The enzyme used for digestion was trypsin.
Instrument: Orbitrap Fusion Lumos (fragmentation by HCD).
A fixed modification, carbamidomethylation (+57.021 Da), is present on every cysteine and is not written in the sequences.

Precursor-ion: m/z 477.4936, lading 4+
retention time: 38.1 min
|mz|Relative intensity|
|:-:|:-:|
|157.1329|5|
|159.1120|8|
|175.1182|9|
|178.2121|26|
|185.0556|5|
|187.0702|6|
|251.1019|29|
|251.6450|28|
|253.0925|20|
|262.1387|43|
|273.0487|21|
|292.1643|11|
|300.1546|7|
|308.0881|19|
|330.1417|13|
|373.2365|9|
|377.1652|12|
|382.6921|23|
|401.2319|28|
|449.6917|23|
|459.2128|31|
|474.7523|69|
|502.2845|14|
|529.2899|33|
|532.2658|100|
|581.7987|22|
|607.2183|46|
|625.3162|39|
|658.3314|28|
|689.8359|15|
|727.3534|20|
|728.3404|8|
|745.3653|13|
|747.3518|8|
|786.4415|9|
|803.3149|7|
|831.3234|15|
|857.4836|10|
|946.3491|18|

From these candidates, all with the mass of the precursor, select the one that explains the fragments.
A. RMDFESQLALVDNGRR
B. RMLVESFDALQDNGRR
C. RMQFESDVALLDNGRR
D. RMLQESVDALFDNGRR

D fits best. Matched b and y fragment ions: 3 for A, 6 for B, 3 for C and 13 for D.

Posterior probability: 99%
Peak labels: 175.12 [y1], 187.07 [int(DA)], 251.65 [y4^2], 300.15 [y5-18^2], 373.24 [a3], 382.69 [y6^2], 401.23 [b3], 474.75 [y8^2], 502.28 [y4], 529.29 [b4], 532.27 [y9^2], 581.80 [y10^2], 625.32 [y11^2], 658.33 [b5], 689.84 [y12^2], 727.35 [b6-18], 728.34 [b6-17], 745.37 [b6], 747.35 [y6-17]